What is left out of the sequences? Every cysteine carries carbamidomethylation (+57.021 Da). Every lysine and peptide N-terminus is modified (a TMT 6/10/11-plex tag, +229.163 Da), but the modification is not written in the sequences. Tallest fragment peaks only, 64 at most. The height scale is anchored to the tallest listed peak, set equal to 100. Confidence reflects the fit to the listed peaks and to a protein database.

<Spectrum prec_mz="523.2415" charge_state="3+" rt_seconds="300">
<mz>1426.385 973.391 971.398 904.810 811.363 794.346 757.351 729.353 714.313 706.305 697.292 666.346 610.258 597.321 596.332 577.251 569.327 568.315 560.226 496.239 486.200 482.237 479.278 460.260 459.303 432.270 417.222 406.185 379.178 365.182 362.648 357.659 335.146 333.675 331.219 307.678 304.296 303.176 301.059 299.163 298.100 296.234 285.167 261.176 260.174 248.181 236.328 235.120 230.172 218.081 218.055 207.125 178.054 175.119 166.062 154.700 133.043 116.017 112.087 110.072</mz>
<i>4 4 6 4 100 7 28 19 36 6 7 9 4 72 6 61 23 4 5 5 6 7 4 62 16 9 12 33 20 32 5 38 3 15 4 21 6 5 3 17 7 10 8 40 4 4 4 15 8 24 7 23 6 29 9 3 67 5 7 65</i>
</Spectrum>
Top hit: TEHCPHCNQR
P(correct): 99%
Molecular formula: C59[13C]4H99N22[15N]O20S2; Calculated mass: 1566.6983 Da; Precursor mass error: +2.8 ppm; Bonds covered: 9 of 9; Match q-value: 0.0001; Species: Rattus norvegicus; Residues the ladder does not order: none
Fragment ions: y1 +R 175.119; y2 +Q 303.176; y3 +N 417.222; y4 +C 577.251; y5 +H 714.313; y5++ 357.659; y6 +P 811.363; y6++ 406.185; y7 +C 971.398; y7++ 486.200; b1 +T 331.219; b2 +E 460.260; b3 +H 597.321; b3++ 299.163; b4 +C 757.351; b4++ 379.178; b6++ +PH 496.239; b9++ +CNQ 697.292; y2-H2O 285.167; y4-NH3 560.226; y6-NH3 794.346; a2 432.270; a3 569.327; a4 729.353; internal-PH-CO 207.125; internal-PH 235.120; internal-HC 298.100; immonium H 110.072; immonium R-NH3 112.087; immonium C(cam) 133.043; intact tag 230.172

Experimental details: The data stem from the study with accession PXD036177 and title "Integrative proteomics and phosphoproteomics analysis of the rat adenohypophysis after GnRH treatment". Organism of origin: Rattus norvegicus. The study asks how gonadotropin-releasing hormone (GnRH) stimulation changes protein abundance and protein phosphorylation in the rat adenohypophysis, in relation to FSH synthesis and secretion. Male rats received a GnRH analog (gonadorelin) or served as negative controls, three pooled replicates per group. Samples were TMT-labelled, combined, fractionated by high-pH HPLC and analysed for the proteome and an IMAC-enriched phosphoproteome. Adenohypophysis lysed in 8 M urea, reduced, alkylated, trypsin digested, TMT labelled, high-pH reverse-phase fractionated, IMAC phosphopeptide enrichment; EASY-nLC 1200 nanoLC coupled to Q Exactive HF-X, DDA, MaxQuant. Conditions of this sample: material: adenohypophysis; multiplexed conditions: negative control and GnRH (gonadorelin) treated. The peptides result from digestion with trypsin. The data were collected using HCD fragmentation.